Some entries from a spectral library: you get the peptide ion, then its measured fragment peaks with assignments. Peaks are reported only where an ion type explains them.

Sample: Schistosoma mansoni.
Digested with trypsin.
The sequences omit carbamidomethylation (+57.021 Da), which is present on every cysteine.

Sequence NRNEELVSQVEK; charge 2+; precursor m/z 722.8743
101.071 Th / 10 = Q immonium
129.102 Th / 53 = y1-18
130.086 Th / 25 = y1-17
147.113 Th / 46 = y1
216.097 Th / 17 = internal-SQ
258.144 Th / 41 = y2-18
276.155 Th / 19 = y2
375.224 Th / 7 = y3
590.314 Th / 24 = y5
643.278 Th / 33 = b5
714.363 Th / 7 = parent-17^2
756.363 Th / 67 = b6
827.440 Th / 13 = a7
855.434 Th / 63 = b7
924.448 Th / 13 = b8-18
942.460 Th / 29 = b8
1042.523 Th / 14 = a9
1070.520 Th / 100 = b9
1141.591 Th / 51 = a10
1169.590 Th / 17 = b10
1270.640 Th / 11 = a11
1298.627 Th / 42 = b11
1444.745 Th / 37 = parent
How sure: near certain

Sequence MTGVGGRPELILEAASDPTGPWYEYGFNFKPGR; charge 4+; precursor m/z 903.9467
272.107 Th / 7 = b3-18
272.124 Th / 5 = internal-EAA
284.140 Th / 8 = internal-PW
290.116 Th / 7 = b3
314.171 Th / 8 = internal-LEA
329.193 Th / 100 = y3
341.161 Th / 6 = internal-GPW
361.192 Th / 10 = a4
389.186 Th / 10 = b4
457.287 Th / 16 = y4
659.328 Th / 6 = b7
718.399 Th / 11 = y6
830.903 Th / 7 = y13^2
885.428 Th / 9 = b9
922.492 Th / 34 = y8
998.510 Th / 52 = b10
1083.590 Th / 19 = a11
1085.553 Th / 50 = y9
1111.590 Th / 95 = b11
1214.593 Th / 71 = y10
1224.667 Th / 10 = b12
1353.721 Th / 13 = b13
1377.658 Th / 66 = y11
1697.840 Th / 10 = b17
1717.806 Th / 8 = y14
1915.911 Th / 40 = y16
How sure: near certain

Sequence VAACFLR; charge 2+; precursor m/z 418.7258
72.082 Th / 100 = V immonium
115.087 Th / 3 = internal-AA-28
120.081 Th / 6 = F immonium
133.043 Th / 2 = C(cam) immonium
143.082 Th / 2 = internal-AA
143.118 Th / 26 = a2
158.093 Th / 2 = y1-17
171.113 Th / 17 = b2
175.119 Th / 12 = y1
232.075 Th / 3 = internal-AC
271.177 Th / 2 = y2-17
288.204 Th / 2 = y2
303.113 Th / 1 = internal-AAC
379.145 Th / 3 = internal-ACF
435.271 Th / 11 = y3
595.302 Th / 15 = y4
666.339 Th / 36 = y5
737.376 Th / 25 = y6
How sure: near certain